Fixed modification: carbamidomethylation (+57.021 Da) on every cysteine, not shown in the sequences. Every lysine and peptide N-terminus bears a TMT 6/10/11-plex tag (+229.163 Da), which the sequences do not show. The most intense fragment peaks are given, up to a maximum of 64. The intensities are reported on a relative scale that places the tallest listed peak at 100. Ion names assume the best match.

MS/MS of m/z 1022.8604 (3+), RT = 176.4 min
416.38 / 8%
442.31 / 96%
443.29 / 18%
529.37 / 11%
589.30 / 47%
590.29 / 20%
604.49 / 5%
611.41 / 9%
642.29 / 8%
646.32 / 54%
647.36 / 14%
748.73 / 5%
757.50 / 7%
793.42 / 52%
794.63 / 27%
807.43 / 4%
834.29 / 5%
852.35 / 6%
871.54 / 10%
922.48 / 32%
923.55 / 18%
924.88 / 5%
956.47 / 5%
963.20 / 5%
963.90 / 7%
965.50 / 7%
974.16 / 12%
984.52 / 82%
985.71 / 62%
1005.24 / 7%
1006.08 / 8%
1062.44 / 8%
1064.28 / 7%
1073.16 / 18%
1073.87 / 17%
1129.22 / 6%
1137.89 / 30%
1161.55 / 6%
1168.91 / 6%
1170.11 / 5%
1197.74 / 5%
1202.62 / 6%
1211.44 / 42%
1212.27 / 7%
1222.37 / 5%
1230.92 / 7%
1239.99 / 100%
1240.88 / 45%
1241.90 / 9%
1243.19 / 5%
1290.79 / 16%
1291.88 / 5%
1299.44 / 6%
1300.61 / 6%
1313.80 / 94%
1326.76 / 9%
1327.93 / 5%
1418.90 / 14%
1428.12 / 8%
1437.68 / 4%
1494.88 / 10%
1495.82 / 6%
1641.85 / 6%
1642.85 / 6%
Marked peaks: 442.31 (y_4), 589.30 (y_5 +F), 646.32 (y_6 +G), 793.42 (y_7 +F), 922.48 (y_8 +E), 416.38 (b_1 +W), 529.37 (b_2 +I), 642.29 (b_3 +L), 757.50 (b_4 +D), 871.54 (b_5 +N), 984.52 (b_6 +L), 1326.76 (b_10), 974.16 (b_16(2+)), 1073.16 (b_18(2+) +VV), 1137.89 (b_19(2+) +E), 1211.44 (b_20(2+) +F), 1239.99 (b_21(2+) +G), 1437.68 (b_25-H2O(2+)), 443.29 (y_4 isotope), 590.29 (y_5 isotope), 647.36 (y_6 isotope), 923.55 (y_8 isotope), 985.71 (b_6 isotope), 1327.93 (b_10 isotope)
Interpretation: WILDNLPSASTSSTDEVVEFGFPLGR
ID confidence: confident
Mods: only the fixed ones
Molecular formula: C136[13C]4H213N32[15N]O44
Theoretical neutral mass: 3065.5549 Da
Explained intensity: 64%
Bond coverage: 13 of 25
Source protein: Transmembrane 9 superfamily member (PAPYR_7008, A0ABQ8UI02)
Residues: 133-158
Taxon: Paratrimastix pyriformis
Stretches of unproven order: P7-S10, T11-E16, P23-R26

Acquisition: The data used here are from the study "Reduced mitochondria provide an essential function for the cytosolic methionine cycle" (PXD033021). The sample is from Paratrimastix pyriformis. Sample conditions: material: cells; tmt channels: differential centrifugation subcellular fractions (LOPIT). The proteins were cleaved with trypsin. Instrument used: Orbitrap Fusion. Fragmentation used: CID. Fragment masses are of low resolution, good to about 0.5 m/z.